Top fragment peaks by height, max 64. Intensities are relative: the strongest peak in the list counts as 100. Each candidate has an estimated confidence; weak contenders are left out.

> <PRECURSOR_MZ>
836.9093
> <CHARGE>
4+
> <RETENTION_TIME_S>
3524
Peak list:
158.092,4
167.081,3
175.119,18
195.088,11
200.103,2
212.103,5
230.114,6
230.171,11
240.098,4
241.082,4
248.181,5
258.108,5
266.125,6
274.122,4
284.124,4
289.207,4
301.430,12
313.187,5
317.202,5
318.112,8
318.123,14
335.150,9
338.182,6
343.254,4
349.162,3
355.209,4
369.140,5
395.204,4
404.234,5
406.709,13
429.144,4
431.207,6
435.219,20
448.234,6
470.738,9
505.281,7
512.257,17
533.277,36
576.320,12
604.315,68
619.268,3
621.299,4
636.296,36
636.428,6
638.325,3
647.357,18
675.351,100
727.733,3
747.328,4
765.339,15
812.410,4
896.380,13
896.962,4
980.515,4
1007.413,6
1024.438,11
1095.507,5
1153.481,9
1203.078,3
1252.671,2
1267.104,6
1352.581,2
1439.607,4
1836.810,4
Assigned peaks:
175.119 → y(1) +R
335.150 → y(2) +C[Carbamidomethyl]
448.234 → y(3) +L
636.296 → y(5) +GM
765.339 → y(6) +E
896.380 → y(7) +M
1024.438 → y(8) +Q
1153.481 → y(9) +E
1352.581 → y(11) +AQ
1439.607 → y(12) +S
1095.507 → y(19)^2+
317.202 → b(1) +[TMT6plex]-S
404.234 → b(2) +S
533.277 → b(3) +E
604.315 → b(4) +A
675.351 → b(5) +A
812.410 → b(6) +H
406.709 → b(6)^2+
435.219 → b(7)^2+ +G
470.738 → b(8)^2+ +A
158.092 → y(1)-NH3
318.123 → y(2)-NH3
431.207 → y(3)-NH3
619.268 → y(5)-NH3
747.328 → y(6)-H2O
1007.413 → y(8)-NH3
512.257 → b(9)-H2O^2+
289.207 → a(1)
505.281 → a(3)
576.320 → a(4)
647.357 → a(5)
195.088 → internal HG
200.103 → internal AQ
212.103 → internal GAT-H2O
230.114 → internal GAT
240.098 → internal QE-H2O
258.108 → internal QE
266.125 → internal AHG
274.122 → internal LC[Carbamidomethyl]
284.124 → internal GPE
318.112 → internal MEG
355.209 → internal PTR
638.325 → internal PTRGPE
230.171 → tag ion
Ranking:
1) [TMT6plex]-SSEAAHGATLPTRGPELSAQEQMEGMLC[Carbamidomethyl]R at M+1 (fair, 80%)
2) [TMT6plex]-SSEAAHGATLPTR[Deamidated]GPELSAQEQMEGMLC[Carbamidomethyl]R (speculative, 5%)
Deamidation and a 13C precursor both add about 1 Da.
Precursor neutral mass: 3343.608 Da (M+1 peak)

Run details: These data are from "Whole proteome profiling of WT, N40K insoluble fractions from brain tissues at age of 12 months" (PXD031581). Species: Mus musculus. Recorded for this sample: run type: fraction series; material: hippocampus; time: 12 months of age; extract: RIPA-insoluble fraction (8 M urea, 2% SDS); tmt mix: wild type and N40K transgenic; fraction: 32. Protease for the digest: trypsin. Run on Q Exactive HF, fragmented with HCD.